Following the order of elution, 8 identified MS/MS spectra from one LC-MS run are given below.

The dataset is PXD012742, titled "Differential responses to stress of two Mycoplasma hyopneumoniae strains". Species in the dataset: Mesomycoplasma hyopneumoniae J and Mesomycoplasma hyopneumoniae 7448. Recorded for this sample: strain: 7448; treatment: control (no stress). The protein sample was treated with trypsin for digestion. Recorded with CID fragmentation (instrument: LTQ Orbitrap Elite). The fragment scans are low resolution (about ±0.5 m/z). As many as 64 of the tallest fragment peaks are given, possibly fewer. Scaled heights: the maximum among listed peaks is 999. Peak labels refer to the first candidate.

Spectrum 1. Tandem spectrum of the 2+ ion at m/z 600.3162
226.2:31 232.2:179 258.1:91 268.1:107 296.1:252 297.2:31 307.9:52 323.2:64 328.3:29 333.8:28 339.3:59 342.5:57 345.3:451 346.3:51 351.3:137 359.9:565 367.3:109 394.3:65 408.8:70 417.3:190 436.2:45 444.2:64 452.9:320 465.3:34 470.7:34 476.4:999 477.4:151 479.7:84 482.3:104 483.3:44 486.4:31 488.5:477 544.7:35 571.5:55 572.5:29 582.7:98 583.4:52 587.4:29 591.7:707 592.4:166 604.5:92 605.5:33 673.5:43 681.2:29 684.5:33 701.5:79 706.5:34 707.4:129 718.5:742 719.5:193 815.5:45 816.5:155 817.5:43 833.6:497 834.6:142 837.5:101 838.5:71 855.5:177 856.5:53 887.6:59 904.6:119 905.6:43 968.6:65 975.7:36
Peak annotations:
- 232.2: y2
- 345.3: y3
- 476.4: y4
- 604.5: y5
- 718.5: y6
- 359.9: y6++
- 833.6: y7
- 417.3: y7++
- 904.6: y8
- 452.9: y8++
- 975.7: y9
- 488.5: y9++
- 296.1: b3
- 367.3: b4
- 482.3: b5
- 855.5: b8
- 968.6: b9
- 328.3: y3-NH3
- 587.4: y5-NH3
- 701.5: y6-NH3
- 815.5: y7-H2O
- 816.5: y7-NH3
- 887.6: y8-NH3
- 465.3: b5-NH3
- 706.5: b7-H2O
- 707.4: b7-NH3
- 837.5: b8-H2O
- 268.1: a3
- 339.3: a4
- 591.7: prec-H2O++
- 477.4: y4 isotope
- 483.3: b5 isotope
- 605.5: y5 isotope
- 719.5: y6 isotope
- 817.5: y7-NH3 isotope
- 834.6: y7 isotope
- 856.5: b8 isotope
- 905.6: y8 isotope
Proposed sequence: [Gln->pyro-Glu]-QLAADNKMLGR
Reliability: 99%
Error: +4.2 ppm
Source protein: Chaperone protein DnaK (dnaK, Q4AAR4)
Measured neutral mass: 1198.618 Da

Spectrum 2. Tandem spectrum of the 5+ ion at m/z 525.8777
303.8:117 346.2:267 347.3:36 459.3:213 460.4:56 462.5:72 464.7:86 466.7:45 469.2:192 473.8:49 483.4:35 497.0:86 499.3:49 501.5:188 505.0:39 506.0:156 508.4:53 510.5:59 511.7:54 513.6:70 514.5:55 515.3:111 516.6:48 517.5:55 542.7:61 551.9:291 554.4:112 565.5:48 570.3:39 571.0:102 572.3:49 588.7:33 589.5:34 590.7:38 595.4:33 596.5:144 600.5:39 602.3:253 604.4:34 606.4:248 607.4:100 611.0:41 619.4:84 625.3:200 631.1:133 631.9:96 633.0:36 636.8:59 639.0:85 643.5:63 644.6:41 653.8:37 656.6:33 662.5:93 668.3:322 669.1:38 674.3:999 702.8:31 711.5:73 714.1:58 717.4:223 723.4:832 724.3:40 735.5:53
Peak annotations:
- 346.2: y3
- 606.4: y5
- 735.5: y6
- 303.8: b5++ or y5++
- 459.3: y4 or b4
- 602.3: b10++ or b15+++
- 674.3: y17+++ or b17+++
- 723.4: y18+++ or b18+++
- 607.4: y5 isotope
Proposed sequence: SNKEFLEKLNENKQTSEFIAQK
Reliability: 90%
Error: +2.9 ppm
Source protein: Putative prolipoprotein p65 (MHJ_0656, Q4A932)
Measured neutral mass: 2624.352 Da

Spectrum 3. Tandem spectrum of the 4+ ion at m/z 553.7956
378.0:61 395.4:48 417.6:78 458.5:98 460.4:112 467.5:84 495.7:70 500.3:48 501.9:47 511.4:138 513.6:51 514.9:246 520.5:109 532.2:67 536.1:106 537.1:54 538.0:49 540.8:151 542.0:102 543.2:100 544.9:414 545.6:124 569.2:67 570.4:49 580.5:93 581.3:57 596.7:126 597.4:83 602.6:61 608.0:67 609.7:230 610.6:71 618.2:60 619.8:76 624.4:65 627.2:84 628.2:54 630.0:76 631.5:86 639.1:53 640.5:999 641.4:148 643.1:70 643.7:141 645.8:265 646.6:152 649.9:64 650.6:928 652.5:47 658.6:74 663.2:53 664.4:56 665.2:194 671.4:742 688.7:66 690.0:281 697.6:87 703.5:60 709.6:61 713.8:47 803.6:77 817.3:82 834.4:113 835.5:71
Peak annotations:
- 640.5: y12++
- 536.1: y15+++
- 671.4: y19+++
- 467.5: b9++
- 690.0: y13++ or b14++
- 834.4: y7 or b8
Proposed sequence: SNGYKGNIVSASSLAPDLYKK
Reliability: 90%
Error: -0.1 ppm
Source protein: Large ribosomal subunit protein uL18 (rplR, Q4AAF6)
Measured neutral mass: 2211.153 Da

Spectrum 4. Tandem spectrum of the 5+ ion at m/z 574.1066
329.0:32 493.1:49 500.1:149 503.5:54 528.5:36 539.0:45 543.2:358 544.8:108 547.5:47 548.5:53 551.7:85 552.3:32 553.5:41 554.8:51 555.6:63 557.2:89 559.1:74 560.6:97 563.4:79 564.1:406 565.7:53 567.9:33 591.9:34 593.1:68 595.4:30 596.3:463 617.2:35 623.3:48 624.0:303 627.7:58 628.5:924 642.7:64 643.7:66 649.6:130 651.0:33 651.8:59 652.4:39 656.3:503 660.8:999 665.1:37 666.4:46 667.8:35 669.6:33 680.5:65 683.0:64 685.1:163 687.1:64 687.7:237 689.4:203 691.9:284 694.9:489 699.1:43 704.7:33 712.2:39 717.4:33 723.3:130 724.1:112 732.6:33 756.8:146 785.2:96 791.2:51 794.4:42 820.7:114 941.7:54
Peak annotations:
- 503.5: y4
- 687.7: y6
- 756.8: y21+++
- 649.6: b12++
- 628.5: b17+++
- 660.8: b18+++
Proposed sequence: NNEEIVGDAAKRQLETNPEAIASIKR
Reliability: 90%
Error: +0.8 ppm
Source protein: Chaperone protein DnaK (dnaK, Q4AAR4)
Measured neutral mass: 2865.497 Da

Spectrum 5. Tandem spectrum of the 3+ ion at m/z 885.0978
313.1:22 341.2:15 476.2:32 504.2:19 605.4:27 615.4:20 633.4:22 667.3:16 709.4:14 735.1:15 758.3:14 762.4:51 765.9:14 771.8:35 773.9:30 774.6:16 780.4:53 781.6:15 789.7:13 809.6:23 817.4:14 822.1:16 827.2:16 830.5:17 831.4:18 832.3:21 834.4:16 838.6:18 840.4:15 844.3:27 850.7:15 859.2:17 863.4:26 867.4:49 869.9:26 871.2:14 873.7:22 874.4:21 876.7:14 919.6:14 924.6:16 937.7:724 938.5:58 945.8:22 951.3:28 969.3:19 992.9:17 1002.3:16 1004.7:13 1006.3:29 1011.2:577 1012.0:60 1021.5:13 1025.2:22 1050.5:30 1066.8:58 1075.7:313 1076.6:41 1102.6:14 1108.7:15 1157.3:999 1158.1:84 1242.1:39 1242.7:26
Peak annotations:
- 773.9: y14++
- 937.7: y17++
- 1011.2: y18++
- 1075.7: y19++
- 1157.3: y20++
- 809.6: y21+++
- 1242.1: y22++
- 633.4: b6
- 780.4: b7
- 762.4: b7-H2O
- 476.2: a5
Proposed sequence: GLGIYEFPDDESIDQAATVEKAER
Reliability: 90%
Error: +6.1 ppm
Source protein: PB1 domain-containing protein (MHJ_0662, Q4A926)
Measured neutral mass: 2652.272 Da

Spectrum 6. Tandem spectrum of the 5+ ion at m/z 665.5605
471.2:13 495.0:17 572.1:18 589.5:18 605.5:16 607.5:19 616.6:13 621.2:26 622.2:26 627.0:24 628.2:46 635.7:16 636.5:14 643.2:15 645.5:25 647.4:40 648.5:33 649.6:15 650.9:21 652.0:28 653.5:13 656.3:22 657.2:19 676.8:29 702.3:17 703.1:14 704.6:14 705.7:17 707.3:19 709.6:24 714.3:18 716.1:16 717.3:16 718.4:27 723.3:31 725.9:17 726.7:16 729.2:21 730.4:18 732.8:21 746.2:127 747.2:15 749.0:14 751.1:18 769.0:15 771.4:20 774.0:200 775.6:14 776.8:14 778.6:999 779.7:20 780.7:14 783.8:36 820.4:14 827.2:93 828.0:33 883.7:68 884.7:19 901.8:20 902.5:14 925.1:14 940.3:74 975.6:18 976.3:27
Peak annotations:
- 827.2: y14++
- 883.7: y15++
- 622.2: b5
Proposed sequence: TIEYDPNRSANIALISYIDGEKRYILAPK
Reliability: 90%
Error: +3.0 ppm
Source protein: Large ribosomal subunit protein uL2 (rplB, Q4AAE3)
Measured neutral mass: 3322.766 Da

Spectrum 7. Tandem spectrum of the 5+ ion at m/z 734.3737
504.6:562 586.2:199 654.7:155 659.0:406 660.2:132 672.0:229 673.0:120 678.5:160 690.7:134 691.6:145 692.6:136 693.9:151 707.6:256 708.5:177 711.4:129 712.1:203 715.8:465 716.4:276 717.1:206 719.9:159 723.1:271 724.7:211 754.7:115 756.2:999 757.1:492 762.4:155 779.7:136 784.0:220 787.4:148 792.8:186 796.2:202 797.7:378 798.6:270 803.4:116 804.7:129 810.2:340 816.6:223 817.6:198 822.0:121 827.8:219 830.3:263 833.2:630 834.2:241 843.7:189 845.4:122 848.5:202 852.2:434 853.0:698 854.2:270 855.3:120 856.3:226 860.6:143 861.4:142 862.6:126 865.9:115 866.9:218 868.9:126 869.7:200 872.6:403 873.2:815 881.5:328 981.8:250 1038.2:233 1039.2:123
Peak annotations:
- 797.7: y14++
- 845.4: b7
- 723.1: b12++
- 853.0: b14++
- 1038.2: b17++
- 659.0: b11++ or y12++
Proposed sequence: FDQLRGQNEVEKFLEQLYNPTQTSQSPQKSK
Reliability: 90%
Error: +1.2 ppm
Source protein: P76 membrane protein (MHP7448_0497, Q4A7M6)
Measured neutral mass: 3666.832 Da

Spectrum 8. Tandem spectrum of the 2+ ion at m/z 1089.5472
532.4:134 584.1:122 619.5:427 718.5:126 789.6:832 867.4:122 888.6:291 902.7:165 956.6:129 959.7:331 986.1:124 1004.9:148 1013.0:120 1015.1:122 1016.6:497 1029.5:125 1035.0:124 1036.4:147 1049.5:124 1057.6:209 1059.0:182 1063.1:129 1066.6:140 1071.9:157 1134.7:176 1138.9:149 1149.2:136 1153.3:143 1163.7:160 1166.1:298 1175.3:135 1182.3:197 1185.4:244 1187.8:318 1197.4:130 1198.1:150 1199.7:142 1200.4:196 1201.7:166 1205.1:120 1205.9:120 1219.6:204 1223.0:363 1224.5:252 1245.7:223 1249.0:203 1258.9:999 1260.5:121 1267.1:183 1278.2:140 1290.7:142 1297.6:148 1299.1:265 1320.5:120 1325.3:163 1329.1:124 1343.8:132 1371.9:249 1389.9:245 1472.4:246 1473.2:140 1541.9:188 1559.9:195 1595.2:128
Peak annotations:
- 532.4: y5
- 619.5: y6
- 718.5: y7
- 789.6: y8
- 888.6: y9
- 959.7: y10
- 1187.8: y12
- 1258.9: y13
- 1371.9: y14
- 1219.6: b12
- 1290.7: b13
- 1559.9: b16
- 1201.7: b12-H2O
- 1541.9: b16-H2O
Proposed sequence: SGESEDTTIADLAVAVSSGQIK
Reliability: 90%
Error: +4.5 ppm
Source protein: Enolase (eno, Q4AA88)
Measured neutral mass: 2177.080 Da